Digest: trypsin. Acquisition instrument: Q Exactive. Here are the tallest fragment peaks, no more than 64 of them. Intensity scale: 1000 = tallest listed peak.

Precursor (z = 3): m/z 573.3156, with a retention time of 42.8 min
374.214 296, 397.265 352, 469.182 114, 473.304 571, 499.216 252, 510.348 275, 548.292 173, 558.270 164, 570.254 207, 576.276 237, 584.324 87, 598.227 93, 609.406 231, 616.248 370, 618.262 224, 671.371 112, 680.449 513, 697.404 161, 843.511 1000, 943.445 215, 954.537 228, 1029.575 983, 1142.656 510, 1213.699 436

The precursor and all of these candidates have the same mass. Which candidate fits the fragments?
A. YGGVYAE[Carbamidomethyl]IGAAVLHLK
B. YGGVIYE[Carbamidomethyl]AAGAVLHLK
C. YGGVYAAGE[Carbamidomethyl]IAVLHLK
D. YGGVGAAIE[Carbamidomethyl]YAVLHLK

D
Ion types: b and y; matched: 4 for A, 4 for B, 5 for C and 9 for D.

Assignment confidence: 90%
Peak identities:
ion	m/z
y4	510.348
y5	609.406
y6	680.449
y7	843.511
y8	1029.575
y9	1142.656
y10	1213.699
y12++	671.371
b7	576.276
b7-H2O	558.270